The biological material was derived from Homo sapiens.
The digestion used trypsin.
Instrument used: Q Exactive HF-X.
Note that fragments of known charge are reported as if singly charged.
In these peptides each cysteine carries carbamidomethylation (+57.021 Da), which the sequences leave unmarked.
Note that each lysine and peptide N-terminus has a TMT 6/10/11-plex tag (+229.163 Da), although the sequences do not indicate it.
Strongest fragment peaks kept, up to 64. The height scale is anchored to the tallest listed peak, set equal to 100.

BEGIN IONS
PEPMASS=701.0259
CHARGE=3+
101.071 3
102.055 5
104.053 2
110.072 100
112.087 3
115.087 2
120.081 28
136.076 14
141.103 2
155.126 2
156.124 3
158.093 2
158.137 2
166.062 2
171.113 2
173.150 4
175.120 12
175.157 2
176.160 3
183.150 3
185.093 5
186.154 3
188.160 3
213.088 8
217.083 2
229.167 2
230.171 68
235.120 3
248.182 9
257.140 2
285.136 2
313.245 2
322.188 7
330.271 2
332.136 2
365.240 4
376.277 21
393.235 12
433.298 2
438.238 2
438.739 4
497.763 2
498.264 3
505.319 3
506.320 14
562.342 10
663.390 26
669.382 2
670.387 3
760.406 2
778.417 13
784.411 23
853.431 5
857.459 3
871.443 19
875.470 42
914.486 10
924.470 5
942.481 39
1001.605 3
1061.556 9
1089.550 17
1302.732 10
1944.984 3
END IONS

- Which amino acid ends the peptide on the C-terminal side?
  Lysine, i.e. K.

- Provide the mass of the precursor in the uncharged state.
  Evaluating 3 × (m/z − 1.00728) gives 2100.056 Da.

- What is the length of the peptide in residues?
  Peptide length = 14 residues.

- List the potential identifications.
  1. YIYDSAFHPDTGEK: 99%

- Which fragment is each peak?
  102.055 [imm E] | 110.072 [imm H] | 120.081 [imm F] | 136.076 [imm Y] | 185.093 [internal-PD-CO] | 213.088 [internal-PD] | 217.083 [internal-DT] | 230.171 [whole tag] | 235.120 [internal-HP] | 257.140 [internal-FH-CO] | 285.136 [internal-FH] | 365.240 [a1] | 376.277 [y1] | 393.235 [b1] | 438.238 [y6++] | 497.763 [y7-H2O++] | 505.319 [y2] | 506.320 [b2] | 562.342 [y3] | 663.390 [y4] | 669.382 [b3] | 760.406 [y5-H2O] | 778.417 [y5] | 784.411 [b4] | 853.431 [b5-H2O] | 857.459 [y6-H2O] | 871.443 [b5] | 875.470 [y6] | 914.486 [a6] | 924.470 [b6-H2O] | 942.481 [b6] | 1061.556 [a7] | 1089.550 [b7]

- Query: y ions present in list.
  y1, y2, y3, y4, y5 and y6.

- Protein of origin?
  Sideroflexin-1 (SFXN1, Q9H9B4), residues 73 to 86.